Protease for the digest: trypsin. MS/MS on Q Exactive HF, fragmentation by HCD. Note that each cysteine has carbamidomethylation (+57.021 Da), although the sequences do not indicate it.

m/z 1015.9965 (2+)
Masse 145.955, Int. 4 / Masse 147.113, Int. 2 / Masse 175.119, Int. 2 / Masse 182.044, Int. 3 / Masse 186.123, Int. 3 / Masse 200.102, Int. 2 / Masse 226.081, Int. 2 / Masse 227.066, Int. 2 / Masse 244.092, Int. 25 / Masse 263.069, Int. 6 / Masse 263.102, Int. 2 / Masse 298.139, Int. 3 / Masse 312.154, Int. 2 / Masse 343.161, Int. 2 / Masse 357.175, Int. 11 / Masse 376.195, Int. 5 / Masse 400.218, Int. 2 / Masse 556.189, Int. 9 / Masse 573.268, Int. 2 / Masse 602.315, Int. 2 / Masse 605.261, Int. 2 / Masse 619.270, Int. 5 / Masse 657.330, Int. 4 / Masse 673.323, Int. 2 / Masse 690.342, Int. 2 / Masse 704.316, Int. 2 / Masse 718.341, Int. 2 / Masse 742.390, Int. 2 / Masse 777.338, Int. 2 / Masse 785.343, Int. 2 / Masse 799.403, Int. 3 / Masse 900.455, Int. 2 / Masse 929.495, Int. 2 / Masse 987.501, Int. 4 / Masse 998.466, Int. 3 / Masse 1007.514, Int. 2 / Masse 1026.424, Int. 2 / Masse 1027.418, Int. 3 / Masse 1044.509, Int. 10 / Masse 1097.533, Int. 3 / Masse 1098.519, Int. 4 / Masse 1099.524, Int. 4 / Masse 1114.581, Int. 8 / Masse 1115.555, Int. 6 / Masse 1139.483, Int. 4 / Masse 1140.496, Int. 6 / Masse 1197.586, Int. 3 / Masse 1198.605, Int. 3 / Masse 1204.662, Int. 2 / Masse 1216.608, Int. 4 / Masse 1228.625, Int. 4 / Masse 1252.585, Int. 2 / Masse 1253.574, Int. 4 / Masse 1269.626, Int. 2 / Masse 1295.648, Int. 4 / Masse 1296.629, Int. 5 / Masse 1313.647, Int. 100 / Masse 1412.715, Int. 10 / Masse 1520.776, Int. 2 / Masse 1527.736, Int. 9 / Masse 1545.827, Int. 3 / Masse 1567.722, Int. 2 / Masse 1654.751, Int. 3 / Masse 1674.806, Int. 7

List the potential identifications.
DQIFDVPTAGSTGYQYLR (very strong, 99%)

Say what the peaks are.
175.119 = y1, 226.081 = b2-H2O, 227.066 = b2-NH3, 244.092 = b2, 263.102 = int(FD), 312.154 = int(DVP), 357.175 = b3, 619.270 = b5, 657.330 = y12++, 690.342 = a6, 718.341 = b6, 742.390 = y5, 799.403 = y6, 900.455 = y7, 987.501 = y8, 1044.509 = b10, 1097.533 = y10-H2O, 1098.519 = y10-NH3, 1099.524 = y10-NH3 M+1, 1115.555 = y10, 1198.605 = y11-H2O, 1216.608 = y11, 1295.648 = y12-H2O, 1296.629 = y12-NH3, 1313.647 = y12, 1412.715 = y13, 1527.736 = y14, 1674.806 = y15